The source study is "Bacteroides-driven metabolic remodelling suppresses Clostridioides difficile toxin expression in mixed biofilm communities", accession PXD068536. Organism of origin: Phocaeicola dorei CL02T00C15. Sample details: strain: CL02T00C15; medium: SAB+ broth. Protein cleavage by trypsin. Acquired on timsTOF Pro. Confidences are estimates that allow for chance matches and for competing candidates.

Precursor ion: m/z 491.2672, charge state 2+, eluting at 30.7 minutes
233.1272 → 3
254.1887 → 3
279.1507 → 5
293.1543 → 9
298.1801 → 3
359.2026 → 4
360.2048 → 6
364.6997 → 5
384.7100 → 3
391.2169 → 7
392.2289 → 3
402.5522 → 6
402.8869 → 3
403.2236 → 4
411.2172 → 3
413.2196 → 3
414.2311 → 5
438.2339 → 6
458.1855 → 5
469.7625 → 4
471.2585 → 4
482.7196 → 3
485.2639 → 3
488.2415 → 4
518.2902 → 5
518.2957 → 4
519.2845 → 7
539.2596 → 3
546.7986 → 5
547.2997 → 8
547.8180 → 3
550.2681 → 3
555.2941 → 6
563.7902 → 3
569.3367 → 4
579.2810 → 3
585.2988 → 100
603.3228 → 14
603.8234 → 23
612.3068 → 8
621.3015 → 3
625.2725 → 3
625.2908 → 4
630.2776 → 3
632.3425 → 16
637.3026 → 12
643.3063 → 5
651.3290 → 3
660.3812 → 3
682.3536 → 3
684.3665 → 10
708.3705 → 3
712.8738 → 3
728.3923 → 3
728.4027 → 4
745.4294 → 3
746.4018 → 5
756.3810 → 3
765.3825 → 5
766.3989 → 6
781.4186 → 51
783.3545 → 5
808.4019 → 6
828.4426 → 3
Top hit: SIPVPEPSR
ID confidence: good
Other possibilities: -
Modifications: none; Elemental formula: C43H72N12O14; Calculated mass: 980.5291 Da; Precursor error: -9.4 ppm; Cleavages seen: 5 of 8; Measured neutral mass: 980.520 Da
Peaks accounted for:
y3 +PSR 359.2026
y4 +E 488.2415
y5 +P 585.2988
y5++ 293.1543
y6 +V 684.3665
y7 +P 781.4186
y7++ 391.2169
b3 +SIP 298.1801